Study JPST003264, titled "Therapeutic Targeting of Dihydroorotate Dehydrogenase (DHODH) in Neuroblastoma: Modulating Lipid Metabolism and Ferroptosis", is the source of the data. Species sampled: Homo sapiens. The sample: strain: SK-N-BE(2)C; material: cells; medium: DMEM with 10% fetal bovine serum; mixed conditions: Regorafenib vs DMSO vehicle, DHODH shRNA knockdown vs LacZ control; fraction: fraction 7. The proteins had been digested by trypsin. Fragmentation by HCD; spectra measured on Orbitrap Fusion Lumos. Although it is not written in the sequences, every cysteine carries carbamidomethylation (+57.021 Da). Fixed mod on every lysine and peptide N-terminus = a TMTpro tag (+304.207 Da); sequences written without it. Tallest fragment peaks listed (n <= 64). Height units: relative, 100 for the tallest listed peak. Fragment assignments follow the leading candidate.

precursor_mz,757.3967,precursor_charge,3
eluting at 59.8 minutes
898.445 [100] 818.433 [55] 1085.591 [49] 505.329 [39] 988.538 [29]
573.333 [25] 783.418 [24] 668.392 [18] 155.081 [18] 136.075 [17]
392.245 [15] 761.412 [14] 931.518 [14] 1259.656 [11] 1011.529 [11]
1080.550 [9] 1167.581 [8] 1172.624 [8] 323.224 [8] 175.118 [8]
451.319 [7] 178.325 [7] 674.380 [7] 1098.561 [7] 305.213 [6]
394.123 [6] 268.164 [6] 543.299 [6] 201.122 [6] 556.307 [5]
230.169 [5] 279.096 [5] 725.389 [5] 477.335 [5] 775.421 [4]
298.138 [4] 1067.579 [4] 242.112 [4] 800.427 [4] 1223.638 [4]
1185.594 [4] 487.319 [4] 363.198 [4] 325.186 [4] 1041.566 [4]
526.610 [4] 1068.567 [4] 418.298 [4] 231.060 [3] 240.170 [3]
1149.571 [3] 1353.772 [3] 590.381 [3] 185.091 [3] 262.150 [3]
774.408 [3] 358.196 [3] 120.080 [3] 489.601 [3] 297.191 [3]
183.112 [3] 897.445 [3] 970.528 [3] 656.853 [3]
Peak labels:
175.118,y1 +R
262.150,y2 +S
363.198,y3 +T
573.333,y5 +PL
674.380,y6 +T
761.412,y7 +S
818.433,y8 +G
931.518,y9 +L
988.538,y10 +G
1085.591,y11 +P
543.299,y11++
1172.624,y12 +S
1259.656,y13 +S
392.245,b1 +S
505.329,b2 +I
668.392,b3 +Y
783.418,b4 +D
898.445,b5 +D
1011.529,b6 +I
1098.561,b7 +S
1185.594,b8 +S
556.307,y5-NH3
800.427,y8-H2O
970.528,y10-H2O
1067.579,y11-H2O
1068.567,y11-NH3
487.319,b2-H2O
1080.550,b7-H2O
1167.581,b8-H2O
477.335,a2
155.081,int. PG
183.112,int. IS-H2O
185.091,int. SP
201.122,int. IS
231.060,int. DD
242.112,int. SPG
268.164,int. PGL
279.096,int. YD
325.186,int. PGLG
394.123,int. YDD
136.075,immonium Y
305.213,whole tag
Sequences that fit:
1. SIYDDISSPGLGSTPLTSR (confident)
Modifications: only the fixed ones
Calculated mass: 2269.1762 Da
Share of listed intensity explained: 87%
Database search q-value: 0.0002
Source protein: Nucleoporin NUP35 (NUP35, Q8NFH5)
Position in protein: 93-111
Protein's organism: Homo sapiens